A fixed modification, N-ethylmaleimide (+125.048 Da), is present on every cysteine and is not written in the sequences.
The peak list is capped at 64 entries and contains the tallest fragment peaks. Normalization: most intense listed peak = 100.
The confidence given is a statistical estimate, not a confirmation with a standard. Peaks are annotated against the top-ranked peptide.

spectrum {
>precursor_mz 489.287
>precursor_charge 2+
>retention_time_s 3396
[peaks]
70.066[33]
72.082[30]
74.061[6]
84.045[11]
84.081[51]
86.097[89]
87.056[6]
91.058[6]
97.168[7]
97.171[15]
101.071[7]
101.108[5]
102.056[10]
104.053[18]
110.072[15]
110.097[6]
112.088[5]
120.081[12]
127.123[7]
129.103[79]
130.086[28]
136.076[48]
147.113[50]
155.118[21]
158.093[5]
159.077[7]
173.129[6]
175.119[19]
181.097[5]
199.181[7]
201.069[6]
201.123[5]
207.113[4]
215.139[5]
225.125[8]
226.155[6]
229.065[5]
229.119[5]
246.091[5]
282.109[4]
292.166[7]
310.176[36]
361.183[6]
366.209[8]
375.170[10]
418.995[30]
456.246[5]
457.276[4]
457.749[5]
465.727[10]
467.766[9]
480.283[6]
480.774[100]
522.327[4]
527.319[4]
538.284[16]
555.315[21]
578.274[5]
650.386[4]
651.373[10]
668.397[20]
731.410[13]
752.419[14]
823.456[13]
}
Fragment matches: 147.113 -> y1 +K | 310.176 -> y2 +Y | 522.327 -> y4 +VI | 651.373 -> y5 +E | 752.419 -> y6 +T | 823.456 -> y7 +A | 155.118 -> b1 +[+26.0157]-K | 226.155 -> b2 +A | 456.246 -> b4 +TE | 555.315 -> b5 +V | 668.397 -> b6 +I | 129.103 -> y1-H2O | 130.086 -> y1-NH3 | 292.166 -> y2-H2O | 538.284 -> b5-NH3 | 650.386 -> b6-H2O | 127.123 -> a1 | 527.319 -> a5 | 480.283 -> prec-H2O(2+) | 480.774 -> prec-NH3(2+) | 201.123 -> internal EV-CO | 229.119 -> internal EV | 72.082 -> imm(V) | 74.061 -> imm(T) | 84.045 -> imm(E-H2O) | 84.081 -> imm(K-NH3) | 86.097 -> imm(L/I) | 101.108 -> imm(K) | 102.056 -> imm(E) | 136.076 -> imm(Y)
Peptide matches:
#1 [+26.0157]-KATEVIYK (prob. 0.90)
Calculated monoisotopic mass: 976.5593 Da; Intensity explained: 69%; Bond coverage: 7 of 7; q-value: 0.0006; Organism: Drosophila melanogaster; Neutral mass: 976.559 Da

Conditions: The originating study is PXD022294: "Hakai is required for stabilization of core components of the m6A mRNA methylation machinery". The material is from Drosophila melanogaster. Experimental condition: strain: S2R+; material: cells; genotype: control knockdown (lacZ dsRNA). The enzyme used for digestion was trypsin. How were the spectra acquired? On Q Exactive Plus, using HCD.